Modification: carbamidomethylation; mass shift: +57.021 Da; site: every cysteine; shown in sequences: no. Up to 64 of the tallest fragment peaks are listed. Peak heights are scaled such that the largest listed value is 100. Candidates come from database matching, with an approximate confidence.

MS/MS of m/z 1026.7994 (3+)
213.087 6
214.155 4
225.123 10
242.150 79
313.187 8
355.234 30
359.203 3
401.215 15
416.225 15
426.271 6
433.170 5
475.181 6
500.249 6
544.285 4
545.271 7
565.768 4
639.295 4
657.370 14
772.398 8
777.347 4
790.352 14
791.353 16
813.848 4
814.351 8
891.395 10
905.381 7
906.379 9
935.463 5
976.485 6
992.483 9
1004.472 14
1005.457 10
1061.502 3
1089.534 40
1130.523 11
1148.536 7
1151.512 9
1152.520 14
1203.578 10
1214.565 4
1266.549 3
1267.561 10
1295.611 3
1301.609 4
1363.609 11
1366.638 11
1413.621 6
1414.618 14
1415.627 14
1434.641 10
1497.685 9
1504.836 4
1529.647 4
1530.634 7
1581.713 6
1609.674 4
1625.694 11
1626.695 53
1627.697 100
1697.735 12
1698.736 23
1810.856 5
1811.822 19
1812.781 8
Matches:
#1 RLDDNYNIGSFAMFACNPGYDLQGPSR | almost certain
Modifications: only the fixed ones | Calculated monoisotopic mass: 3077.3760 Da | Precursor error: +0.1 ppm | Bond coverage: 20 of 26 | Species: Dreissena polymorpha | Residues the ladder does not order: R1-D4, N5-Y6, P25-R27
Annotated peaks: 214.155 int. LQ-CO | 242.150 int. LQ | 359.203 y3 | 416.225 y4 | 433.170 int. PGYD | 500.249 b4 | 544.285 y5 | 545.271 y10++ | 565.768 b10-H2O++ | 639.295 b11-H2O++ | 657.370 y6 | 772.398 y7 | 777.347 b6 | 791.353 y14++ | 891.395 b7 | 935.463 y8 | 976.485 a8 | 992.483 y9 | 1004.472 b8 | 1061.502 b9 | 1089.534 y10 | 1130.523 b10-H2O | 1148.536 b10 | 1151.512 y21++ | 1203.578 y11 | 1295.611 b11 | 1363.609 y12 | 1366.638 b12 | 1434.641 y13 | 1497.685 b13 | 1581.713 y14

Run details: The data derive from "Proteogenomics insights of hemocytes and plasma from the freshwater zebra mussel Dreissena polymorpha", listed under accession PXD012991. Species: Dreissena polymorpha. Proteins were proteolysed with trypsin. The instrument was Q Exactive.